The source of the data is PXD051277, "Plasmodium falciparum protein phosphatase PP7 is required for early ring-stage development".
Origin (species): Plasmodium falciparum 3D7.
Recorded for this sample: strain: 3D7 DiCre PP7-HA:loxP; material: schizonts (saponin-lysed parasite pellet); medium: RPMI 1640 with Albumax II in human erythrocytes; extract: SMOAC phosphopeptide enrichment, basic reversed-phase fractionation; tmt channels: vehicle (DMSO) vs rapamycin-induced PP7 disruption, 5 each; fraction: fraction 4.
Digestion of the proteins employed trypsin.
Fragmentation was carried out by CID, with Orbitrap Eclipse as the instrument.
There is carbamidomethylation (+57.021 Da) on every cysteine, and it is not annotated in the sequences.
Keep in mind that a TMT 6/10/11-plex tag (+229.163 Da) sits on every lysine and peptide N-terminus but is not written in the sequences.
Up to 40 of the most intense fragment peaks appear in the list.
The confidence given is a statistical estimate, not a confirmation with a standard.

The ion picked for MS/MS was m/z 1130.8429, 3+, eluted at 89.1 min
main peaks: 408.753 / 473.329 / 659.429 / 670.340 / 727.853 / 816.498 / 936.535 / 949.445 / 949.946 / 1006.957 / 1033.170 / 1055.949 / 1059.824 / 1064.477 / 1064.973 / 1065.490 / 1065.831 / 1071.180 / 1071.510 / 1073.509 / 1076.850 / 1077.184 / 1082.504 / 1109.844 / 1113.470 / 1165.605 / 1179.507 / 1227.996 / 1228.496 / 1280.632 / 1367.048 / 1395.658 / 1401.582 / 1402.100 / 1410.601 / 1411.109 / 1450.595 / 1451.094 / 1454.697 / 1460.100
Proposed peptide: KNDNYMDDNM[Oxidation]S[Phospho]IDDNDNYSVPK
Reliability: probable, 90%
Lower-ranked matches: none close
Modifications: oxidation on M10 and phosphorylation on S11; Chemical formula: C130[13C]12H220N32[15N]3O54PS2; Precursor mass error: +0.9 ppm; Matched intensity: 57%; Bonds covered: 9 of 21; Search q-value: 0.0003
Ions assigned:
| m/z | ion |
|---|---|
| 408.753 | b3 2+ |
| 473.329 | y2 |
| 659.429 | y4 |
| 670.340 | b7 2+ |
| 727.853 | b8 2+ |
| 816.498 | b3 |
| 936.535 | y6 |
| 949.445 | b12-H3PO4 2+ |
| 949.946 | b12-H3PO4 2+ M+1 |
| 1006.957 | b13-H3PO4 2+ |
| 1055.949 | b13 2+ |
| 1064.477 | b14-H3PO4 2+ |
| 1064.973 | b14-H3PO4 2+ M+1 |
| 1113.470 | b14 2+ |
| 1165.605 | y8 |
| 1227.996 | b16 2+ |
| 1228.496 | b16 2+ M+1 |
| 1280.632 | y9 |
| 1395.658 | y10 |
| 1410.601 | b20-H3PO4 2+ |
| 1411.109 | b20-H3PO4 2+ M+1 |
| 1450.595 | b20-H2O 2+ |
| 1451.094 | b20-NH3 2+ |
| 1454.697 | b8 |